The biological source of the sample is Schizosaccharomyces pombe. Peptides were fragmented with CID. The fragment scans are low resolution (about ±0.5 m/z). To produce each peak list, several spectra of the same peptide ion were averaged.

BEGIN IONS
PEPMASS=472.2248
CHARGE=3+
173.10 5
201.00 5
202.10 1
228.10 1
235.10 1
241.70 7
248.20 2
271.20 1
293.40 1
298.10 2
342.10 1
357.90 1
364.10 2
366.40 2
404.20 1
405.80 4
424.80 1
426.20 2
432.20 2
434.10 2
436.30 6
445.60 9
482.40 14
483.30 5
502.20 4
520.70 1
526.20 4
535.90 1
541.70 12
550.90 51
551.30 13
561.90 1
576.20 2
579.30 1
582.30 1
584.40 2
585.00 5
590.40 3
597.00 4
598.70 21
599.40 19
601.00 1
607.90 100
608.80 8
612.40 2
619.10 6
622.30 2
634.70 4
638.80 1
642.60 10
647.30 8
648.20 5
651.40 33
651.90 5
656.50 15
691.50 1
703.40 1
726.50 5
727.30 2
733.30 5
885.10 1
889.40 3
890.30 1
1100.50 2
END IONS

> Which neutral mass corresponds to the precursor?
Result 1413.653 Da; calc: (m/z − 1.00728) × 3.

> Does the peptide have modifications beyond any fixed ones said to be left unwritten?
Negative.

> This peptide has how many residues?
12 residues long.

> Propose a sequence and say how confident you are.
1. LSNPNYEDPHTK [99%]

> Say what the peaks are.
[(173.10, "a2"), (201.00, "b2"), (241.70, "y4++"), (248.20, "y2"), (405.80, "y10+++"), (436.30, "y7-H2O++"), (445.60, "y7++"), (482.40, "y4"), (483.30, "y4 iso1"), (502.20, "y8++"), (526.20, "b5"), (541.70, "y9-H2O++"), (550.90, "y9++"), (598.70, "y10-H2O++"), (607.90, "y10++"), (634.70, "b11++"), (642.60, "y11-H2O++ or y11-NH3++"), (651.40, "y11++"), (726.50, "y6"), (889.40, "y7"), (890.30, "y7 iso1")]

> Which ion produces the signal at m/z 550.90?
The signal at m/z 550.90 corresponds to y9++, namely the last 9 residues (PNYEDPHTK), charge 2+.

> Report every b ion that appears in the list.
b2, b5 and b11.

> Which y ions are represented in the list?
y2, y4, y6, y7, y8, y9, y10 and y11.